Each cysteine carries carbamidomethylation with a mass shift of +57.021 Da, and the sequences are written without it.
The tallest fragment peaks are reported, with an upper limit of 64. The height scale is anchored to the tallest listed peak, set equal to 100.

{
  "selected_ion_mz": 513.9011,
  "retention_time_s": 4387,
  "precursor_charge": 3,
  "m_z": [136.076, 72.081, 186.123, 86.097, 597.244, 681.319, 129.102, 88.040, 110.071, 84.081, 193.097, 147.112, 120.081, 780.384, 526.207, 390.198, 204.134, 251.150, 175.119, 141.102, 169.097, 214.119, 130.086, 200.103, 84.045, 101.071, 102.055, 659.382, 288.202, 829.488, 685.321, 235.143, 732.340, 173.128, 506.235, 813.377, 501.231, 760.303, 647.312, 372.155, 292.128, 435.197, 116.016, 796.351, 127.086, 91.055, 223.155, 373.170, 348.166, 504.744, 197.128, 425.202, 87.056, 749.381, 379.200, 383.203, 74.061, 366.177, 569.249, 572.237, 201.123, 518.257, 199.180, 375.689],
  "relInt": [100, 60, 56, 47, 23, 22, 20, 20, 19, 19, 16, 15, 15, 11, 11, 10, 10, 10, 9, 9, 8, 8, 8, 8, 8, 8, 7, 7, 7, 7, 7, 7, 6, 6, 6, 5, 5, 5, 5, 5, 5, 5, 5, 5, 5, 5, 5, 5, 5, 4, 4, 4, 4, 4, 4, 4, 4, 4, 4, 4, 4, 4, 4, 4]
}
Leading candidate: HIDCAYVYQNEK
Conf.: 99%
Close rivals: none
Modifications: only the fixed ones | Chemical formula: C67H98N18O22S | Share of listed intensity explained: 63% | Backbone bonds with an ion: 9 of 11 | Order not shown by the fragments: H1-I2, N10-E11
Marked peaks: 136.076 imm(Y) | 72.081 imm(V) | 86.097 imm(L/I) | 597.244 b5 | 681.319 y5 | 129.102 y1-H2O | 88.040 imm(D) | 110.071 imm(H) | 84.081 imm(K-NH3) | 147.112 y1 | 780.384 y6 | 526.207 b4 | 390.198 y3 | 251.150 b2 | 130.086 y1-NH3 | 84.045 imm(E-H2O) | 101.071 imm(Q) | 102.055 imm(E) | 501.231 y4-NH3 | 760.303 b6 | 292.128 internal-YQ | 223.155 a2 | 373.170 y3-NH3 | 348.166 b3-H2O | 87.056 imm(N) | 74.061 y1 2+ | 366.177 b3 | 569.249 a5 | 518.257 y4
Likely co-fragmented peptide: NVQLM[Oxidation]YDK, 2+, precursor 513.75. Ions: 214.119 b2 | 425.202 y3 | 572.237 y4 | 685.321 y5 | 813.377 y6

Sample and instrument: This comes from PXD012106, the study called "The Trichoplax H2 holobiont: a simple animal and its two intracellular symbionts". The biological material was derived from Trichoplax sp. H2. Proteins were cut into peptides with trypsin. Acquired on Q Exactive with HCD.